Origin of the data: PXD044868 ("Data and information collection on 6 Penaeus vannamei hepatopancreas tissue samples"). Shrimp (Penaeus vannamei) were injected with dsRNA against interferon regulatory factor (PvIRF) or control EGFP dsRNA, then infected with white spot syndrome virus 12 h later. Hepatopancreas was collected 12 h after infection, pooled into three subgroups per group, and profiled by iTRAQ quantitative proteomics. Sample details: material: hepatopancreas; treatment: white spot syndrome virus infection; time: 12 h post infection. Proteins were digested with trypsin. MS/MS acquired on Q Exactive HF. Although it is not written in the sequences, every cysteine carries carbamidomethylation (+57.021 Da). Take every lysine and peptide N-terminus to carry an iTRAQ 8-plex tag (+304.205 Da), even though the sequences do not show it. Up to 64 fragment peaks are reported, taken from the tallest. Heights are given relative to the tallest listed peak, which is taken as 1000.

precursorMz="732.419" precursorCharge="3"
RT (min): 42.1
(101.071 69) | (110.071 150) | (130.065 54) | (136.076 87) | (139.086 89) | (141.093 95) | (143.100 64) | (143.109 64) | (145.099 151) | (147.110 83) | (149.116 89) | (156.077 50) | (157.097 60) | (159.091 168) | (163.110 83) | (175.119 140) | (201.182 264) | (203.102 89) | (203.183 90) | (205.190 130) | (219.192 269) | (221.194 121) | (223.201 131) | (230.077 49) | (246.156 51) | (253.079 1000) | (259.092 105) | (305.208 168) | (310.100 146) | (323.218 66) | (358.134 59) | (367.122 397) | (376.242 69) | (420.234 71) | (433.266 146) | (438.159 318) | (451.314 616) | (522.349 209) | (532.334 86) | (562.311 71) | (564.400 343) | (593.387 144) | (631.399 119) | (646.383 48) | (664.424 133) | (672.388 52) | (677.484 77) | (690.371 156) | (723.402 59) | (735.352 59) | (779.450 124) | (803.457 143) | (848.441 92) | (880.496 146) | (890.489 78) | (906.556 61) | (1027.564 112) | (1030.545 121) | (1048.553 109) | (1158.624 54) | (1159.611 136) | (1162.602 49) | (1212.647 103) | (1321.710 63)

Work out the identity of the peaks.
y1 451.314 | y2 564.400 | y3 677.484 | y5 906.556 | b1 433.266 | b2 562.311 | b3 690.371 | b4 803.457 | b5 890.489 | b7 1048.553 | b7-H2O 1030.545 | int QND 358.134 | imm(Q) 101.071

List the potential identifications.
#1 QEQLSGTIQNDILK 99%

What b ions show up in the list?
b1, b2, b3, b4, b5 and b7.

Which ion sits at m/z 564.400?
m/z 564.400 = y2; the last 2 residues (LK), charge 1+.